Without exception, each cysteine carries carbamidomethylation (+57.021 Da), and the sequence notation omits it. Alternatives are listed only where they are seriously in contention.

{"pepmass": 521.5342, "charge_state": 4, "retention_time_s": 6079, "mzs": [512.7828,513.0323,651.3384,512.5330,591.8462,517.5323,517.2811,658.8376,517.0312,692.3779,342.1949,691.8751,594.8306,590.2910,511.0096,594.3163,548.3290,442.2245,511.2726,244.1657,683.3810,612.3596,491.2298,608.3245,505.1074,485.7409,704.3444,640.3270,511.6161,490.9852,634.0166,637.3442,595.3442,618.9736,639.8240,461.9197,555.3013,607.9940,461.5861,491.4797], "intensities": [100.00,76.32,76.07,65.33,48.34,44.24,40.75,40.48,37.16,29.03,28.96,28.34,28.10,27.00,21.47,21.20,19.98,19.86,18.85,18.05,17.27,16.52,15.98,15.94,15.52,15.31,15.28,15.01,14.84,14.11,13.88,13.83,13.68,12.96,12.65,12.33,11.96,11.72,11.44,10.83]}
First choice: QLRQQLEDGEVEIERLK (60%)
Fragment matches: 517.0312 = precursor-H2O++++; 517.2811 = precursor-NH3++++; 517.5323 = precursor-NH3++++ 13C; 590.2910 = b10-H2O++; 594.3163 = y10++; 637.3442 = b5-NH3; 639.8240 = b11-H2O++; 640.3270 = b11-NH3++; 658.8376 = y11++; 704.3444 = b12-H2O++

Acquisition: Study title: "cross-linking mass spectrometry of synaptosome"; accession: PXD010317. The specimen is from Mus musculus. The protease here was trypsin. Spectra were acquired by CID fragmentation; the instrument was LTQ Orbitrap Elite.